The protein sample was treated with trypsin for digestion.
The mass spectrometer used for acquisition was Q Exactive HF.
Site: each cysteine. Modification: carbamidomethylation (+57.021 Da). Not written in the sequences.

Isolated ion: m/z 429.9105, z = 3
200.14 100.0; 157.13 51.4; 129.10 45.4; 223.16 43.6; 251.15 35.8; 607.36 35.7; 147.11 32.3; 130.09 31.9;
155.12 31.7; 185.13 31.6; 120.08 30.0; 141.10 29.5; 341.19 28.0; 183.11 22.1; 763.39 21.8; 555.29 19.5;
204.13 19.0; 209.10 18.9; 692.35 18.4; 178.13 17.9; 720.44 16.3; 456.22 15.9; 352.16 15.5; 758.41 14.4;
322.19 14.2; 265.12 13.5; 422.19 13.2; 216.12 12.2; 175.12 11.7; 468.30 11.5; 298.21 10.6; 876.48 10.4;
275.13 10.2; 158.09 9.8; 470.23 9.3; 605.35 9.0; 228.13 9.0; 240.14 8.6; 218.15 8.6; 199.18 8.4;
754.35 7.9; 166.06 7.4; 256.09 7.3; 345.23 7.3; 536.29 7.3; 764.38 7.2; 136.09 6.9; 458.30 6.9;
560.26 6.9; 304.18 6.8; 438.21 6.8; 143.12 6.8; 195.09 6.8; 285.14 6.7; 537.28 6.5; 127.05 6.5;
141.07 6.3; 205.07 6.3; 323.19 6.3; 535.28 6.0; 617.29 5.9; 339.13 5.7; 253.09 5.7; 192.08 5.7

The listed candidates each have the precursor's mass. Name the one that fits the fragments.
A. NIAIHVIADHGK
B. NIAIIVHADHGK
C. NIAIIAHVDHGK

Choose C, NIAIIAHVDHGK.

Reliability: almost certain
Fragment annotation:
147.11: y1
204.13: y2
341.19: y3
456.22: y4
555.29: y5
692.35: y6
763.39: y7
876.48: y8
228.13: b2
129.10: y1-18
130.09: y1-17
323.19: y3-18
438.21: y4-18
537.28: y5-18
200.14: a2
298.21: internal-IAI
322.19: internal-IAH
352.16: internal-HVD